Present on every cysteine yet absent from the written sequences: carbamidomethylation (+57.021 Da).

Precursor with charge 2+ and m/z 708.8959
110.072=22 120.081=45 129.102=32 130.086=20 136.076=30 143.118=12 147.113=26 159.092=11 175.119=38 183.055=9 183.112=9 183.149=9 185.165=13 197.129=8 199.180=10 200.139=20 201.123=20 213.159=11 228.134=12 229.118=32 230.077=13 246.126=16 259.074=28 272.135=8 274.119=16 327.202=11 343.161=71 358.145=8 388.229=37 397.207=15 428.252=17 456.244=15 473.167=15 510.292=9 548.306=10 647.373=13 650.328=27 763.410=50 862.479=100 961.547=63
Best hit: LDNLVVIFDVNR [high]
PTMs: none
Elemental formula: C64H105N17O19
Error: -0.0 ppm
Share of listed intensity explained: 65%
Cleavages seen: 8 of 11
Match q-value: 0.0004
Observed mass: 1415.777 Da
Residues whose order the peaks leave open: L1-D2, F8-D9, V10-N11
Ions assigned: 120.081 = immonium F; 175.119 = y(1); 185.165 = internal LV-CO; 200.139 = internal NL-CO; 201.123 = a(2); 213.159 = internal LV; 228.134 = internal NL; 229.118 = b(2); 230.077 = internal DN; 272.135 = y(2)-NH3; 327.202 = internal NLV; 343.161 = b(3); 388.229 = y(3); 428.252 = a(4); 456.244 = b(4); 650.328 = y(5); 763.410 = y(6); 862.479 = y(7); 961.547 = y(8)

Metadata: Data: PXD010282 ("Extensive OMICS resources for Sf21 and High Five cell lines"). The study covers Spodoptera frugiperda and Trichoplusia ni. Experimental condition: strain: Sf21; material: cells; extract: tryptic peptides, high pH reversed-phase prefractionated; method: MaxQuant Andromeda peak list, HCD FTMS. Proteins were subjected to digestion with trypsin. Fragment peaks have been charge-reduced to 1+ wherever their charge could be determined.